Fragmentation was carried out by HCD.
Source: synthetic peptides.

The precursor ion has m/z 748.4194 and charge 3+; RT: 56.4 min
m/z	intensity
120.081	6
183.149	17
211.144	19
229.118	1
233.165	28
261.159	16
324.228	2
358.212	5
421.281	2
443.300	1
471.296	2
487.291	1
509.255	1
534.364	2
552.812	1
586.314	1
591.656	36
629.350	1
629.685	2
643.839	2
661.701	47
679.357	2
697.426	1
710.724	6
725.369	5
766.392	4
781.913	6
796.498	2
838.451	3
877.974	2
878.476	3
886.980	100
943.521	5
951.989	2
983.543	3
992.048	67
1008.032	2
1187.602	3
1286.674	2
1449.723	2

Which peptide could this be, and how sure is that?
LFPLPLLYVGNHISGLSSTSK
Confidence: near certain
Not ruled out: nothing close

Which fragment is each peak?
886.980 y17^2 | 992.048 y19^2 | 661.701 y19^3 | 233.165 a2 | 211.144 internal PL | 183.149 internal PL-28 | 261.159 b2 | 710.724 y20^3 | 120.081 imm(F) | 781.913 y15^2 | 943.521 y18^2 | 725.369 y14^2 | 358.212 b3 | 766.392 y8 | 878.476 y17-18^2 isotope | 1187.602 y12 | 838.451 y16^2 | 983.543 y19-17^2 | 471.296 b4 | 1286.674 y13 | 643.839 y13^2 | 1449.723 y14 | 324.228 internal LPL | 629.685 y18^3 isotope | 877.974 y17-18^2 | 534.364 internal PLPLL | 421.281 internal PLPL | 679.357 y7 | 509.255 y5 | 629.350 y18^3 | 443.300 a4 | 697.426 internal PLPLLY | 487.291 internal PLLY